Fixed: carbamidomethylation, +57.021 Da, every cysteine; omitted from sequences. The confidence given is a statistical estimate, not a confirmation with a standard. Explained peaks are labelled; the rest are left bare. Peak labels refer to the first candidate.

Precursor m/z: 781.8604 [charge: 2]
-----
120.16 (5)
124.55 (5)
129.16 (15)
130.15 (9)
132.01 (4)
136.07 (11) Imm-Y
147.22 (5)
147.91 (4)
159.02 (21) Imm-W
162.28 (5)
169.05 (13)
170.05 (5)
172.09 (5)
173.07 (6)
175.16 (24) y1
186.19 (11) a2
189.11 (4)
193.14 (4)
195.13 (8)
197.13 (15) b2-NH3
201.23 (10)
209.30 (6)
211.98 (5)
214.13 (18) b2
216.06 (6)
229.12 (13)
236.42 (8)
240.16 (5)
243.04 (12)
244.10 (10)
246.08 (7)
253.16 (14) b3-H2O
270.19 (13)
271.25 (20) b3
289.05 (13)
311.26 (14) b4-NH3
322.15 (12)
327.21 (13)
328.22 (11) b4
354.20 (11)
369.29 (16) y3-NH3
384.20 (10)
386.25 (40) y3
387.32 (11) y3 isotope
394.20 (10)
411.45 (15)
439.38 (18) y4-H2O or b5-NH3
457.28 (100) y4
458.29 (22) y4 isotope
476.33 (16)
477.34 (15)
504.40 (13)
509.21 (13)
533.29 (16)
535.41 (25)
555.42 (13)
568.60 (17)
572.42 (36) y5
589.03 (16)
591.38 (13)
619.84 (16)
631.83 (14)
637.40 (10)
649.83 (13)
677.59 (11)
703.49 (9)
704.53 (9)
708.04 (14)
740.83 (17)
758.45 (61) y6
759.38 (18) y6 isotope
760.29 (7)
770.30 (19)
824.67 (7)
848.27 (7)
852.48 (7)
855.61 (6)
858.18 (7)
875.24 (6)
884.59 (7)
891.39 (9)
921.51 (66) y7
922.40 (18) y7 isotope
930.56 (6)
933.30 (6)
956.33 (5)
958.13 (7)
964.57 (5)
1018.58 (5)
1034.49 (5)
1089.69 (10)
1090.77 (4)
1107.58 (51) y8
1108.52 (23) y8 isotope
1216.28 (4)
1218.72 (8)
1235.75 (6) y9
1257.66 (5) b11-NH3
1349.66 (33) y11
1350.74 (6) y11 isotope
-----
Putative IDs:
1) VNGGQWYWDAPNR (prob. 0.99)
Monoisotopic mass: 1561.7062 Da; Share of listed intensity explained: 50%; Cleavages seen: 10 of 12; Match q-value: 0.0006; From protein: chitinase (FOXG_10748, A0A0J9VHJ3); Position in protein: 366-378; Protein's organism: Fusarium oxysporum; Observed mass: 1561.706 Da

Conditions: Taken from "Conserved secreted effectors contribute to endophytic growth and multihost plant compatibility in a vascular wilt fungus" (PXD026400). This sample is of Fusarium oxysporum f. sp. lycopersici 4287 origin. Conditions of this sample: strain: 4287; extract: secreted proteins, 3 kDa cutoff concentrate, in-gel trypsin digest. Enzymatic digestion was performed using trypsin. The experiment used LTQ Orbitrap Elite as its mass spectrometer. Fragment masses are of low resolution, good to about 0.5 m/z.